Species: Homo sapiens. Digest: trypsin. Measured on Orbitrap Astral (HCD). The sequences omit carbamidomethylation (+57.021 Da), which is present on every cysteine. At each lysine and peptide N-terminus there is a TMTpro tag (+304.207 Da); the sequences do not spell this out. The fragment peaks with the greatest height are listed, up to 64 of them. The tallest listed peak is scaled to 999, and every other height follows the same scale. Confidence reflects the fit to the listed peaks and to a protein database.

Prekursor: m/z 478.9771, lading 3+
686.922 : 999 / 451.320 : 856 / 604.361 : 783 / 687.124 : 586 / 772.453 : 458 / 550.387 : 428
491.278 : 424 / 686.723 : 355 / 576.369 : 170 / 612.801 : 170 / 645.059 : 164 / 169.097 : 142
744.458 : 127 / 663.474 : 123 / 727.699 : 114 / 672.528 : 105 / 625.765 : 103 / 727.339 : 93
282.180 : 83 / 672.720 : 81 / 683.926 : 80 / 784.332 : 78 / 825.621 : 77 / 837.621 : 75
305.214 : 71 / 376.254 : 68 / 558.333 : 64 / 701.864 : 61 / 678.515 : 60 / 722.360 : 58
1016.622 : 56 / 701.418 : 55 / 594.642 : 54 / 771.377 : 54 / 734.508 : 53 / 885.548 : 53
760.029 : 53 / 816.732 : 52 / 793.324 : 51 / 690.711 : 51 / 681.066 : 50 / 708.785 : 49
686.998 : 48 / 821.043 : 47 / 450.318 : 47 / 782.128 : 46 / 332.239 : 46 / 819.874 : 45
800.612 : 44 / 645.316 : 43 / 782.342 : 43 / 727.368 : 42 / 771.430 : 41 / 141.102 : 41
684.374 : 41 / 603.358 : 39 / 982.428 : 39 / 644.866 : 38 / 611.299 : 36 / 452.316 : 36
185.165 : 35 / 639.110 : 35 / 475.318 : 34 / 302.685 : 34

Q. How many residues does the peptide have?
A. Residues: 8.

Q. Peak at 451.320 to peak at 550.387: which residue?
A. Here the gap is 99.067, a match for valine (V) with its residue mass of 99.068.

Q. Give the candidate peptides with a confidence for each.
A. ADIPALVK (secure, 99%)

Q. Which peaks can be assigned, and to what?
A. 141.102 int. PA-CO, 169.097 int. PA, 282.180 int. IPA, 305.214 intact tag, 332.239 y3 2+, 376.254 b1, 451.320 y1, 491.278 b2, 550.387 y2, 576.369 a3, 604.361 b3, 663.474 y3, 701.418 b4, 734.508 y4, 744.458 a5, 772.453 b5

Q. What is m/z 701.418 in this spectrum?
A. mz=701.418; ion=b4; description=the first 4 residues (ADIP), charge 1+

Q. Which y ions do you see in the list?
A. y1, y2, y3 and y4.

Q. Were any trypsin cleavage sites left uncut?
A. None present.

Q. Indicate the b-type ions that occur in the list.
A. b1, b2, b3, b4 and b5.